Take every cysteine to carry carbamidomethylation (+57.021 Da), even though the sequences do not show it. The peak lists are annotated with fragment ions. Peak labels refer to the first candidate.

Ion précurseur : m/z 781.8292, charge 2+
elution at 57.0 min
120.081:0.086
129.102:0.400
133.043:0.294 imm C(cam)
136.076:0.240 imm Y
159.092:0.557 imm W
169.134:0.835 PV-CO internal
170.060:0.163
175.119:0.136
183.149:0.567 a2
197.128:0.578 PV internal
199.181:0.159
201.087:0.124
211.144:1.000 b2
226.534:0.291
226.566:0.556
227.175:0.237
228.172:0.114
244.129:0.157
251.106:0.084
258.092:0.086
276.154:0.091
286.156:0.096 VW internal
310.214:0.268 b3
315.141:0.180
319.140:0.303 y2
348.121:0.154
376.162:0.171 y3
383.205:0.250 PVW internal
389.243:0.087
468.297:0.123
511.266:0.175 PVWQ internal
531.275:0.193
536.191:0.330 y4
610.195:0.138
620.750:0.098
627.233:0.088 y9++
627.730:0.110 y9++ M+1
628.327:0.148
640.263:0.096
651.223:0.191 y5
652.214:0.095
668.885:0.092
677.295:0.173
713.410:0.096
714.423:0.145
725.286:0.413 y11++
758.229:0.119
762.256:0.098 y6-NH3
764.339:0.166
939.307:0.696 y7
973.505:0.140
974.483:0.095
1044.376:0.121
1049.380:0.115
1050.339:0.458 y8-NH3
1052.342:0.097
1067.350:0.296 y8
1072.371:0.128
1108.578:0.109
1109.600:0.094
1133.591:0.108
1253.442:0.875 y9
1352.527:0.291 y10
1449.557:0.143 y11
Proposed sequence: IPVWQCQDCGHY
P(correct): 99%
Runners-up: nothing close
Modifications: only the fixed ones; Explained intensity: 62%; Bonds covered: 9 of 11; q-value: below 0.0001; Neutral mass: 1561.644 Da; Specificity: one end was not made by the enzyme

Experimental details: The origin of the sample is Fervidobacterium pennivorans DSM 9078. The sample: strain: DSM 9078; genome: CP003260. Proteins were proteolysed with trypsin. Source instrument: Orbitrap Exploris 480.